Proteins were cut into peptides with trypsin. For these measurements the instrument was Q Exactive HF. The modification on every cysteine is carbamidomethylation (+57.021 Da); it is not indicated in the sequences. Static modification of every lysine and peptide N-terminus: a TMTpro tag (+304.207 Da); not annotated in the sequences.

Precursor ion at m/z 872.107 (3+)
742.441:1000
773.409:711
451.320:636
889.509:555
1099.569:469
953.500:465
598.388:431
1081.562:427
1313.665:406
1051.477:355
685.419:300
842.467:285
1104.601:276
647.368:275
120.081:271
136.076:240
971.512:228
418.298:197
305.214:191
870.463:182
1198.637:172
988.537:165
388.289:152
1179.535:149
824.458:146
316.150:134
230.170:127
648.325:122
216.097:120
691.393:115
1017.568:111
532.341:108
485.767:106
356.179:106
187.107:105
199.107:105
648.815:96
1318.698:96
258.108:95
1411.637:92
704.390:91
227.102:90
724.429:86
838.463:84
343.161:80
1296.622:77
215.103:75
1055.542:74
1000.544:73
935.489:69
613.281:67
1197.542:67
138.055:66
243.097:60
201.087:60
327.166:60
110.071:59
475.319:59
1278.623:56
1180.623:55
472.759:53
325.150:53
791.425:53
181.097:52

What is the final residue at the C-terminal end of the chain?
K (lysine).

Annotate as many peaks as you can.
451.32 -> y(1) +K, 598.39 -> y(2) +F, 685.42 -> y(3) +S, 742.44 -> y(4) +G, 889.51 -> y(5) +F, 1017.57 -> y(6) +Q, 1104.60 -> y(7) +S, 1318.70 -> y(9) +DV, 773.41 -> y(11)^2 +QV, 418.30 -> b(1) +L, 475.32 -> b(2) +G, 532.34 -> b(3) +G, 647.37 -> b(4) +D, 704.39 -> b(5) +G, 1197.54 -> b(9), 1296.62 -> b(10) +V, 1411.64 -> b(11) +D, 724.43 -> y(4)-H2O, 1000.54 -> y(6)-NH3, 935.49 -> y(15)-H3PO4^2, 870.46 -> b(7)-H3PO4, 971.51 -> b(8)-H3PO4, 1051.48 -> b(8)-H2O, 1099.57 -> b(9)-H3PO4, 1179.54 -> b(9)-H2O, 1198.64 -> b(10)-H3PO4, 1313.67 -> b(11)-H3PO4, 181.10 -> int(PT-H2O), 187.11 -> int(VS), 199.11 -> int(PT), 215.10 -> int(VD), 216.10 -> int(SQ), 327.17 -> int(PTQ), 343.16 -> int(QVD), 120.08 -> imm F, 305.21 -> whole tag

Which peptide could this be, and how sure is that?
LGGDGS[+79.9663]PTQVDVSQFGSFK
Match confidence: secure

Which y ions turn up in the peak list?
y1, y2, y3, y4, y5, y6, y7, y9 and y11.